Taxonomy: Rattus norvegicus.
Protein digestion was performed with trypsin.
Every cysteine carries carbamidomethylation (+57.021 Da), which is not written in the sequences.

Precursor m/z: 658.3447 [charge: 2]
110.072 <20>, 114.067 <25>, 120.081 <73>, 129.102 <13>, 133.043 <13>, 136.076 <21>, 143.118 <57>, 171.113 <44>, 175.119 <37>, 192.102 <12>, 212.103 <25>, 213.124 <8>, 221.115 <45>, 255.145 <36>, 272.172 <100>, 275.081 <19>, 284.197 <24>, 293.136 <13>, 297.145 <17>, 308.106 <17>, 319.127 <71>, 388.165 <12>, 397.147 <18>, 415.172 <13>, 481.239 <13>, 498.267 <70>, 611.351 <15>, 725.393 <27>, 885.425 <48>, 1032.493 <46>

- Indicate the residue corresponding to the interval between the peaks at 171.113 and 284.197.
  Taking the difference yields 113.084, in agreement with leucine or isoleucine (L/I), residue mass 113.084.

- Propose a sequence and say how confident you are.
  GLLFCNLPEPR
Match confidence: confident, 99%
Other possibilities: none in contention

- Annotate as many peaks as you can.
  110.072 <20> ?, 114.067 <25> ?, 120.081 <73> immonium F, 129.102 <13> ?, 133.043 <13> immonium C(cam), 136.076 <21> ?, 143.118 <57> a2, 171.113 <44> b2, 175.119 <37> y1, 192.102 <12> ?, 212.103 <25> ?, 213.124 <8> ?, 221.115 <45> ?, 255.145 <36> y2-17, 272.172 <100> y2, 275.081 <19> CN internal, 284.197 <24> b3, 293.136 <13> ?, 297.145 <17> ?, 308.106 <17> FC internal, 319.127 <71> ?, 388.165 <12> CNL internal, 397.147 <18> ?, 415.172 <13> ?, 481.239 <13> y4-17, 498.267 <70> y4, 611.351 <15> y5, 725.393 <27> y6, 885.425 <48> y7, 1032.493 <46> y8

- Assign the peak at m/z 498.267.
  That peak, m/z 498.267, is y4: the last 4 residues (PEPR), charge 1+.

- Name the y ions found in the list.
  y1, y2, y4, y5, y6, y7 and y8.